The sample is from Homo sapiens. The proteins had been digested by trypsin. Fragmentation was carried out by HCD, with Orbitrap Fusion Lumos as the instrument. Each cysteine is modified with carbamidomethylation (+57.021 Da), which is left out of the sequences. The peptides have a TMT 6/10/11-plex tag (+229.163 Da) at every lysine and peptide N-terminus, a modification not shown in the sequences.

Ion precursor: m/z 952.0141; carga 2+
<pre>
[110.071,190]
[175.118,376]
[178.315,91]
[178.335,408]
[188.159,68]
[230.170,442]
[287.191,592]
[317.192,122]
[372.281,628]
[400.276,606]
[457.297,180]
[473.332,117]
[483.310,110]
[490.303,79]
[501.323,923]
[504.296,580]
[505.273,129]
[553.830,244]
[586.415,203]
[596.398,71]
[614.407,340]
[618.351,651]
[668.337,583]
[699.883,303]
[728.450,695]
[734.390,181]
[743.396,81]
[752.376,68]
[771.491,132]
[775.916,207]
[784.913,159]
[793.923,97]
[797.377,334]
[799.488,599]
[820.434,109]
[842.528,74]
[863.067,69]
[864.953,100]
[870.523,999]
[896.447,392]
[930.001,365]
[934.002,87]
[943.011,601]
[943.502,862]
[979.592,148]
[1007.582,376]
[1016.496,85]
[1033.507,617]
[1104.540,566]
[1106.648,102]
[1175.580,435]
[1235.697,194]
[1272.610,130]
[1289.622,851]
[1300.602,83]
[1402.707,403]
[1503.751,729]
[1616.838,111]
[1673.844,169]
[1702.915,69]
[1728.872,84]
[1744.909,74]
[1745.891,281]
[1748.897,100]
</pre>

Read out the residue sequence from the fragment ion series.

With m/z 952.0141 and charge 2+, the precursor has a neutral mass of 1902.014 Da.

y ions read from the C-terminal end; the starting point is water plus a proton (19.018):
y1 175.118: +156.100 = R
y3 317.192: +142.074 = tentatively A + A
y5 505.273: +188.081 = maybe G + M, or S + T; order not shown
y6 668.337: +163.064 = Y
y7 797.377: +129.040 = E
y8 896.447: +99.070 = V
y9 1033.507: +137.060 = H
y10 1104.540: +71.033 = A
y11 1175.580: +71.040 = A
y12 1289.622: +114.042 = N
y13 1402.707: +113.085 = L/I
y14 1503.751: +101.044 = T
y15 1616.838: +113.087 = L/I
From the end of the y ladder to the whole peptide (MH+): 286.18 = G with the terminal +229.16

b ladder from the N-terminus, baseline proton = 1.007:
b1 287.191: +286.184 = G with the terminal +229.16
b2 400.276: +113.085 = L/I
b3 501.323: +101.047 = T
b4 614.407: +113.084 = L/I
b5 728.450: +114.043 = N
b6 799.488: +71.038 = A
b7 870.523: +71.035 = A
b8 1007.582: +137.059 = H
b9 1106.648: +99.066 = V
b10 1235.697: +129.049 = E

Partial sequence: GLTLNAAHVEY<gap 188.081><gap 142.074>R. L is written for L/I.

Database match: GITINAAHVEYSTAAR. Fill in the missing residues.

ST weighs 188.080, for the gap of 188.081.
AA weighs 142.074, for the gap of 142.074.
Whole peptide: calculated 1902.016 Da, measured 1902.014.

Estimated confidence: very high
Annotated peaks:
| m/z | ion |
|---|---|
| 870.523 | b7 |
| 501.323 | b3 |
| 943.502 | precursor-NH3++ |
| 1289.622 | y12 |
| 1503.751 | y14 |
| 728.450 | b5 |
| 618.351 | b10++ |
| 372.281 | a2 |
| 1033.507 | y9 |
| 400.276 | b2 |
| 943.011 | precursor-H2O++ |
| 799.488 | b6 |
| 287.191 | b1 |
| 668.337 | y6 |
| 504.296 | b8++ |
| 1104.540 | y10 |
| 230.170 | whole tag |
| 1175.580 | y11 |
| 1402.707 | y13 |
| 896.447 | y8 |
| 175.118 | y1 |
| 1007.582 | b8 |
| 614.407 | b4 |
| 797.377 | y7 |
| 699.883 | b11++ |
| 553.830 | b9++ |
| 586.415 | a4 |
| 1235.697 | b10 |
| 110.071 | imm. H |
| 734.390 | b12-H2O++ |
| 784.913 | b13-H2O++ |
| 979.592 | a8 |
| 771.491 | a6 |
| 505.273 | y5 |
| 317.192 | y3 |
| 473.332 | a3 |
| 1616.838 | y15 |
| 483.310 | b3-H2O |
| 820.434 | b14-H2O++ |
| 1106.648 | b9 |
| 864.953 | b15++ |
| 793.923 | b13++ |
| 743.396 | b12++ |
| 842.528 | a7 |
| 596.398 | b4-H2O |
| 752.376 | y14++ |